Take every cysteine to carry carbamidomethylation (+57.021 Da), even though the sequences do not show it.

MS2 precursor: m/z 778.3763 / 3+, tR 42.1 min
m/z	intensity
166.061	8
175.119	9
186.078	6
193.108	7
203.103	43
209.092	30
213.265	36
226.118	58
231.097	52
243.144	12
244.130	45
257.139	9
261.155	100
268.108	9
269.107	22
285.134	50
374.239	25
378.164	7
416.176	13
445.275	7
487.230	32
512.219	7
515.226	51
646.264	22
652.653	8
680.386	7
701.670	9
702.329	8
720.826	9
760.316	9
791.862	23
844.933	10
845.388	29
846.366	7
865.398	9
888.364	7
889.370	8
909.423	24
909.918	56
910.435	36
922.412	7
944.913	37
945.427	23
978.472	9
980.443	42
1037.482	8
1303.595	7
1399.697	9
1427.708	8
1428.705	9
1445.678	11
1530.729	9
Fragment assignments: 261.155: y2 +NK; 374.239: y3 +I; 445.275: y4 +A; 978.472: y17++; 652.653: y17+++; 231.097: b2 +TE; 378.164: b3 +F; 515.226: b4 +H; 646.264: b5 +M; 760.316: b6 +N; 888.364: b7 +Q; 845.388: b14++; 909.423: b15++ +Q; 944.913: b16++ +A; 980.443: b17++ +A; 243.144: y2-H2O; 244.130: y2-NH3; 1428.705: y13-NH3; 203.103: a2; 487.230: a4; 257.139: internal-FH-CO; 269.107: internal-HM; 285.134: internal-FH; 416.176: internal-FHM
Best candidate: TEFHMNQYNDRPGVQAAINK 0.99
Formula: C100H153N31O32S
Mass error: +2.2 ppm
Bonds covered: 11 of 19
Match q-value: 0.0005
Precursor neutral mass: 2332.107 Da

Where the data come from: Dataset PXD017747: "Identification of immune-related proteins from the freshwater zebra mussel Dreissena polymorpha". Organism: Dreissena polymorpha. Proteins were cut into peptides with trypsin. The spectra were recorded on Q Exactive HF.